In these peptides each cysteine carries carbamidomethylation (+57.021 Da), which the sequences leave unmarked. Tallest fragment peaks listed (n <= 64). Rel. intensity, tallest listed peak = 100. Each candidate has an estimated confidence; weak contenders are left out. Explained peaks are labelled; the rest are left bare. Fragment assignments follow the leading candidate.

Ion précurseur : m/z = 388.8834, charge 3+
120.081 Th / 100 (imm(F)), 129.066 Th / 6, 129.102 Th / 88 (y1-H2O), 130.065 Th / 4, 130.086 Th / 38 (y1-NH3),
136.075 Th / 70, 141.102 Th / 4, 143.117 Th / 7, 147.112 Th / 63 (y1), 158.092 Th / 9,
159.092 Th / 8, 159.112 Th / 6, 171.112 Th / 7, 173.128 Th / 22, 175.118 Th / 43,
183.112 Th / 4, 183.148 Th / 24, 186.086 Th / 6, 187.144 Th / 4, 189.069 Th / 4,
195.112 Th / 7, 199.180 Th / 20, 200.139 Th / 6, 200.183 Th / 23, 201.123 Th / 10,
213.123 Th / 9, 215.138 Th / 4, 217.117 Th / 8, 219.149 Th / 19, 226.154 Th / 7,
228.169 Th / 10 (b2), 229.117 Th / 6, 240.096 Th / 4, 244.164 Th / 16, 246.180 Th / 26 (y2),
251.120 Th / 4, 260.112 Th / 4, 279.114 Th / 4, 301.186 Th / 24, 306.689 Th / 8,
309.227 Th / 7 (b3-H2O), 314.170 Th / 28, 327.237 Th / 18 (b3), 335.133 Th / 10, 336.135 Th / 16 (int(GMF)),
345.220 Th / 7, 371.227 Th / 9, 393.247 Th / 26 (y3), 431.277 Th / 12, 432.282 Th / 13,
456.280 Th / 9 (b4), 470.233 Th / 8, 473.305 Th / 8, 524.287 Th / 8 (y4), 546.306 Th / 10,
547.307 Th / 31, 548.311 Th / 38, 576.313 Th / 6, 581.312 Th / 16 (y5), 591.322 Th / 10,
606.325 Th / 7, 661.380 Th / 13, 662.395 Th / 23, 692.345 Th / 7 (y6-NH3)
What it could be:
  KVVEQGMFVK, probability 99%
PTMs: none
Calculated monoisotopic mass: 1163.6373 Da
Explained intensity: 40%
Source protein: Ubiquitin carboxyl-terminal hydrolase 15 (Usp15, Q8R5H1)
Order not fixed by the main ion series: K1-V2

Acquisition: Organism of origin: Mus musculus. Sample details: material: male germ cells; fraction: fraction 3. Digestion: trypsin. Instrument and fragmentation method: Q Exactive HF, HCD.